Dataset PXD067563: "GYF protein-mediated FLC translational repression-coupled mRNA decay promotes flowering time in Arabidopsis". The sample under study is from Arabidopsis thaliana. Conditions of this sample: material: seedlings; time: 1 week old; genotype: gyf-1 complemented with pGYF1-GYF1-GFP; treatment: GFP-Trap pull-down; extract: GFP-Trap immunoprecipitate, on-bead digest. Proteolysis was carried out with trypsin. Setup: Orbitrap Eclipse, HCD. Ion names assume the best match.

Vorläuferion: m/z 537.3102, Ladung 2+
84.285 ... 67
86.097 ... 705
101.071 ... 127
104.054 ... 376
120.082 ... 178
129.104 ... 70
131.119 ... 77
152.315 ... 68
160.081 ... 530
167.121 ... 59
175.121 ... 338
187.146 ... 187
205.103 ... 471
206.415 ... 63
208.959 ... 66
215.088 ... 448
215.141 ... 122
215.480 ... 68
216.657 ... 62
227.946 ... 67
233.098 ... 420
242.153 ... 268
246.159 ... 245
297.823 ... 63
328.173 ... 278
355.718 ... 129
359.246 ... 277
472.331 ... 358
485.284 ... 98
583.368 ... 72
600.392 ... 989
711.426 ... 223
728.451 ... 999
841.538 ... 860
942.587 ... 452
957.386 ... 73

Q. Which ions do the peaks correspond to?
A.
86.097,imm(L/I)
101.071,imm(Q)
104.054,imm(M)
175.121,y1
187.146,int. TL-CO
205.103,a2
215.088,b2-H2O
215.141,int. TL
233.098,b2
242.153,int. LQ
246.159,y2
328.173,b3-H2O
359.246,y3
472.331,y4
583.368,y5-NH3
600.392,y5
711.426,y6-NH3
728.451,y6
841.538,y7
942.587,y8

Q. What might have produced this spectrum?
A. MTLQQILAR (prob. 99%)

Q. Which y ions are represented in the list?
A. y1, y2, y3, y4, y5, y6, y7 and y8.